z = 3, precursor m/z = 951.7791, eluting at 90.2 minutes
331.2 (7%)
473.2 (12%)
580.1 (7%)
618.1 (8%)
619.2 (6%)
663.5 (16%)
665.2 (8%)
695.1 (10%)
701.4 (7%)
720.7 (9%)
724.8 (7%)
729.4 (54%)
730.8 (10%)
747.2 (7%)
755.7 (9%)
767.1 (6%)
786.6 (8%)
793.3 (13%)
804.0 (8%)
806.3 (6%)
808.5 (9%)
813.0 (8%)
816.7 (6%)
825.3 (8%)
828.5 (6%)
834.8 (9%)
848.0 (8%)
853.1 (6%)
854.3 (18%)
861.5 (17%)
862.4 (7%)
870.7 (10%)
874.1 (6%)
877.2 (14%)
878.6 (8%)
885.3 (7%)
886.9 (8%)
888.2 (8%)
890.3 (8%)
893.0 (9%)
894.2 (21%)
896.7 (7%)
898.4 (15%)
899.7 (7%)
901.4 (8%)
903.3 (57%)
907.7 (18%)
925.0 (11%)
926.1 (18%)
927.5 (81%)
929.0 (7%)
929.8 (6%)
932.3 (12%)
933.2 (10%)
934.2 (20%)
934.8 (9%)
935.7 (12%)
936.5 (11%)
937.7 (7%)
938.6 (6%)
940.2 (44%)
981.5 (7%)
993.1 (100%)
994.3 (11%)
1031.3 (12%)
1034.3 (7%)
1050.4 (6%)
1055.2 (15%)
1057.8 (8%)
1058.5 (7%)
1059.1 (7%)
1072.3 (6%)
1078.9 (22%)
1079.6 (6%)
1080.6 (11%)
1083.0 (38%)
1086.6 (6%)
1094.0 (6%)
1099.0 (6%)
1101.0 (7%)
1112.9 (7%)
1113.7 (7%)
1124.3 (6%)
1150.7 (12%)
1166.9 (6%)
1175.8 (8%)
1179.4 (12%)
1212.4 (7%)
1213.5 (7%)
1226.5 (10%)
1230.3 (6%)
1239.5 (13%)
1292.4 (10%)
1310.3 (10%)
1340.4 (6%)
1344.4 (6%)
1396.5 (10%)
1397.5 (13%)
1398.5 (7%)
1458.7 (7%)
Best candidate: (+229.16)-TPPST(+79.97)PPATANLSADDDFQNTDLR, 55%; or (+229.16)-TPPS(+79.97)TPPATANLSADDDFQNTDLR, 40%; or (+229.16)-T(+79.97)PPSTPPATANLSADDDFQNTDLR, 5%
Measured neutral mass: 2852.315 Da
Interpreted peaks, taking the likeliest candidate: 331.2 b1 | 729.4 b12²⁺ | 755.7 y13²⁺ | 793.3 b5 | 808.5 b14²⁺ | 848.0 y15²⁺ | 890.3 b6 | 898.4 y16²⁺ | 932.3 b17-H3PO4²⁺ | 934.2 y17²⁺ | 1031.3 y19²⁺ | 1058.5 b8 | 1175.8 b20²⁺ | 1226.5 b21²⁺ | 1292.4 y11-NH3 | 1396.5 y12

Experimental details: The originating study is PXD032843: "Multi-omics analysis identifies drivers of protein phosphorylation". Organism of origin: Mus musculus. Sample conditions: strain: Collaborative Cross strains (mixed in multiplex); material: liver; treatment: fasted 6 hours; extract: Fe-NTA phosphopeptide enrichment; multiplexed samples: male and female mice of 58 Collaborative Cross strains plus pooled reference. Digestion enzyme: trypsin. Fragmentation method: CID. Fragments were measured at unit resolution, so match them within 0.5 m/z.